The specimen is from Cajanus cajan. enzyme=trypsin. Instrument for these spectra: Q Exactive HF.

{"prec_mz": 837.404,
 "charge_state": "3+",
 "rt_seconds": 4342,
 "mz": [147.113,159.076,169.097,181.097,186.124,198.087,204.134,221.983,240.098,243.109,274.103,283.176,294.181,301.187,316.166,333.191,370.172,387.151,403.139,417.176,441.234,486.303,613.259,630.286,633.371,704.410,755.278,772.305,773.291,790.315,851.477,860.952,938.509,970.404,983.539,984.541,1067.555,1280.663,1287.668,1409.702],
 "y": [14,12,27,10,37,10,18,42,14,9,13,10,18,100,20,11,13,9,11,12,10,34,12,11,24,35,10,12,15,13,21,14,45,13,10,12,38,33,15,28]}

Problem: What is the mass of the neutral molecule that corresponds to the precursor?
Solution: Neutral mass: 2509.190 Da; formula: (m/z − 1.00728) × 3.

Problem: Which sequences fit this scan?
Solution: GTGTANQC[Carbamidomethyl]PTIEGGVESFAFK[Carbamidomethyl]PGK
Match probability: 0.90

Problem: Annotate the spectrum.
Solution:
y1	147.113
b2	159.076
y2-18	186.124
b3-18	198.087
y2	204.134
int. NQ	243.109
y3-18	283.176
y3	301.187
int. FK[Carbamidomethyl]	333.191
b5-18	370.172
int. NQC[Carbamidomethyl]	403.139
int. PTIE	441.234
y4	486.303
b7-17	613.259
b7	630.286
y5	633.371
y6	704.410
b8-18	772.305
b8-17	773.291
b8	790.315
y7	851.477
y16^2	860.952
y8	938.509
b10-18	970.404
y9	1067.555
y12	1280.663
y13	1409.702

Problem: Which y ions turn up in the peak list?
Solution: y1, y2, y3, y4, y5, y6, y7, y8, y9, y12, y13 and y16.